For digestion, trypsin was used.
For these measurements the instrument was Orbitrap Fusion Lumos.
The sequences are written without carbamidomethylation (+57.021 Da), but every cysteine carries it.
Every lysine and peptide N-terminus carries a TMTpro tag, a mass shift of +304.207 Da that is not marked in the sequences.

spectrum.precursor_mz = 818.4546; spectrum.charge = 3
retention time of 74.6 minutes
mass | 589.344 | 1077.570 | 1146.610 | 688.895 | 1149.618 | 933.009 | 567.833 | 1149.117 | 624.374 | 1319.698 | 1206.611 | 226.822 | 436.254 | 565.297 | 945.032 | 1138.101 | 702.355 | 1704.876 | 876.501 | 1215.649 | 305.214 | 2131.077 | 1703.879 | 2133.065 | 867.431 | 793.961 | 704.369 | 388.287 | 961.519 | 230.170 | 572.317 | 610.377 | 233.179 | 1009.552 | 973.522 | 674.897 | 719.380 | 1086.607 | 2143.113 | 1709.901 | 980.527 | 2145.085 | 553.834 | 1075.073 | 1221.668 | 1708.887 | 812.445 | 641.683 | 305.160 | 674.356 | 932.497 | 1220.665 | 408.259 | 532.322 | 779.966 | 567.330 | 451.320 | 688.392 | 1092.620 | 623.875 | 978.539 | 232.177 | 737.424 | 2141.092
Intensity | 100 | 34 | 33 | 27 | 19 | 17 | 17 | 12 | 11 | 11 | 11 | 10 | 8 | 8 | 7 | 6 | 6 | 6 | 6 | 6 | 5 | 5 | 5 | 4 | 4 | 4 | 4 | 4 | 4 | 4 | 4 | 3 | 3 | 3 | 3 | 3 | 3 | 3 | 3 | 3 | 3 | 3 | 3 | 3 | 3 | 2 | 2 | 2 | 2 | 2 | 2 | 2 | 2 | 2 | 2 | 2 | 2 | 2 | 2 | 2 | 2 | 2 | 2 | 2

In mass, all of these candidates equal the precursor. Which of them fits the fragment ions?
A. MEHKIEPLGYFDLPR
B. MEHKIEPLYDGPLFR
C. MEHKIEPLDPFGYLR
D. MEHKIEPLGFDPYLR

The answer is MEHKIEPLYDGPLFR, option B.

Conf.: 99%
Identified fragments: 532.322 -> y4+, 589.344 -> y5+, 704.369 -> y6+, 867.431 -> y7+, 980.527 -> y8+, 1077.570 -> y9+, 1206.611 -> y10+, 1319.698 -> y11+, 876.501 -> y12++, 945.032 -> y13++, 1009.552 -> y14++, 436.254 -> b1+, 565.297 -> b2+, 702.355 -> b3+, 567.833 -> b4++, 624.374 -> b5++, 688.895 -> b6++, 737.424 -> b7++, 793.961 -> b8++, 933.009 -> b10++, 961.519 -> b11++, 305.160 -> y2-NH3+, 572.317 -> y5-NH3+, 408.259 -> a1+, 674.356 -> a3+, 812.445 -> p-H2O+++, 305.214 -> whole tag